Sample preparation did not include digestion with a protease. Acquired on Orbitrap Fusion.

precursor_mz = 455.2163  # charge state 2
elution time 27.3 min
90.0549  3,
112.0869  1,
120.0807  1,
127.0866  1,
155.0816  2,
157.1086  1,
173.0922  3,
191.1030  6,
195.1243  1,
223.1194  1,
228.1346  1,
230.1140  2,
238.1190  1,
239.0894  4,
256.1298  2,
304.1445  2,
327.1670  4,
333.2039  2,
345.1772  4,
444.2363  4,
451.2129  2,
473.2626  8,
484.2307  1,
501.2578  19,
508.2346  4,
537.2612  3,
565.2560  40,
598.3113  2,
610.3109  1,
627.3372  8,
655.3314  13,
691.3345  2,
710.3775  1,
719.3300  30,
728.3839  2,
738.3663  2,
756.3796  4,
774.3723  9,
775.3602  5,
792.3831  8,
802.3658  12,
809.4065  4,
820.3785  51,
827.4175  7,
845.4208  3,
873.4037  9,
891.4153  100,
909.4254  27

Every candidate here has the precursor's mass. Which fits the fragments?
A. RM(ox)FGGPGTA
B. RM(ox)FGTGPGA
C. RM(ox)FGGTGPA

Choice A, RM(ox)FGGPGTA.

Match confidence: almost certain
Interpreted peaks:
y1+ 90.0549
y2+ 191.1030
y4+ 345.1772
b2+ 304.1445
b3+ 451.2129
b4+ 508.2346
b5+ 565.2560
b7+ 719.3300
b8+ 820.3785
y2-H2O+ 173.0922
y3-H2O+ 230.1140
y4-H2O+ 327.1670
b4-CH4SO+ 444.2363
b5-CH4SO+ 501.2578
b6-CH4SO+ 598.3113
b7-CH4SO+ 655.3314
b8-CH4SO+ 756.3796
b8-H2O+ 802.3658
a5+ 537.2612
a7+ 691.3345
a8+ 792.3831
parent+ 909.4254
PGT-H2O internal 238.1190
PGT internal 256.1298
imm(R-NH3) 112.0869
imm(F) 120.0807